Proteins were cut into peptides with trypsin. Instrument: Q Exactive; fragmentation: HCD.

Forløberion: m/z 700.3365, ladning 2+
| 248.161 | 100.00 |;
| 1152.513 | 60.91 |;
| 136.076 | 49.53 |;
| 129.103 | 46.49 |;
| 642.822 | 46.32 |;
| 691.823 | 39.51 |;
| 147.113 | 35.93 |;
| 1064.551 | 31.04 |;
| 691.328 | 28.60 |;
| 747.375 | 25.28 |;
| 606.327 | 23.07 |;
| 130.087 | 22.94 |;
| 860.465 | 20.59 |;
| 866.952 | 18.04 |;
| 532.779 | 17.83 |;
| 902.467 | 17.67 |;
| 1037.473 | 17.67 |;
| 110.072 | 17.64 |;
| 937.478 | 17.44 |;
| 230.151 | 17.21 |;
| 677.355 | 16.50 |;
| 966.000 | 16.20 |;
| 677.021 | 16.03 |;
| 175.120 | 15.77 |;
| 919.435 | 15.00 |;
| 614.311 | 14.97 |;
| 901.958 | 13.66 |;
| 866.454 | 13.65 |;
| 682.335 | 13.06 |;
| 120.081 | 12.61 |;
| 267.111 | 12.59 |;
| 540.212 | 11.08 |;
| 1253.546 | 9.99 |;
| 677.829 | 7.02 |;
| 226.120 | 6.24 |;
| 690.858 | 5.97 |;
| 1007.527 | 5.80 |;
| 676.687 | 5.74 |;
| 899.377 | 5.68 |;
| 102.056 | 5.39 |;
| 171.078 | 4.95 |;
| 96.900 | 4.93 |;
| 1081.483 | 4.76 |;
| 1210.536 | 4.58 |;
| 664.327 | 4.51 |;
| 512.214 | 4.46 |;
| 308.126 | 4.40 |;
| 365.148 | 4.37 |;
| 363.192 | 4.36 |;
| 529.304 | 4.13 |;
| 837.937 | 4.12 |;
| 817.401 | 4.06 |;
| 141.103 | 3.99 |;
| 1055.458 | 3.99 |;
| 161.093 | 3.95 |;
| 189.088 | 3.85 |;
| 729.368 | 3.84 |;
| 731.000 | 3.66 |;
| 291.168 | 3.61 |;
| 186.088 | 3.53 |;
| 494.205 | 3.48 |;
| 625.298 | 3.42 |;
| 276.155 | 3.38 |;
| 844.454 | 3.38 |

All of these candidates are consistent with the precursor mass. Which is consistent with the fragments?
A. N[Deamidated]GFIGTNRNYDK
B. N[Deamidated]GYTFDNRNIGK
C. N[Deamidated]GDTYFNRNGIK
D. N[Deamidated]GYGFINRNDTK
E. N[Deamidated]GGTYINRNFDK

D, N[Deamidated]GYGFINRNDTK. For the b and y ions, the match counts are 4 for A, 6 for B, 4 for C, 14 for D and 4 for E.

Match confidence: 0.99
Explained peaks: 120.081 [imm. F]; 129.103 [y1-H2O]; 130.087 [y1-NH3]; 136.076 [imm. Y]; 147.113 [y1]; 230.151 [y2-H2O]; 248.161 [y2]; 308.126 [a3]; 363.192 [y3]; 512.214 [a5]; 532.779 [y9++]; 540.212 [b5]; 614.311 [y10++]; 642.822 [y11++]; 691.328 [precursor-H2O++]; 691.823 [precursor-NH3++]; 729.368 [y6-H2O]; 747.375 [y6]; 860.465 [y7]; 1007.527 [y8]; 1037.473 [b9]; 1064.551 [y9]; 1152.513 [b10]; 1253.546 [b11]